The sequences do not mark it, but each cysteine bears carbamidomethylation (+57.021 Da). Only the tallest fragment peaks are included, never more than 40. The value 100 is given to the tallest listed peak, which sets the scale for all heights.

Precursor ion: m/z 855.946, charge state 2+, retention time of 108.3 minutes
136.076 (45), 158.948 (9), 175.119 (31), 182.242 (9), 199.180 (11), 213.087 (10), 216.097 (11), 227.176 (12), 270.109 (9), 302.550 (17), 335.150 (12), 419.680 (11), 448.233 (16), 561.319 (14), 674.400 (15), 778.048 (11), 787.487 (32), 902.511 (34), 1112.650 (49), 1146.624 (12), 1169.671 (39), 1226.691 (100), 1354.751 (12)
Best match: DPGSQGGPLDILLLCR (99%)
Share of listed intensity explained: 78%
Backbone bonds with an ion: 13 of 15
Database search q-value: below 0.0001
Taxon: Cajanus cajan
Measured neutral mass: 1709.877 Da
Matched peaks:
y1 175.119
y2 335.150
y3 448.233
y4 561.319
y5 674.400
y6 787.487
y7 902.511
y9 1112.650
y10 1169.671
y11 1226.691
y12 1354.751
b2 213.087
b3 270.109
int IL-CO 199.180
int SQ 216.097
int IL 227.176

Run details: The origin of the sample is Cajanus cajan. The sample: material: leaf. Proteins were subjected to digestion with trypsin. The experiment used Q Exactive HF as its mass spectrometer.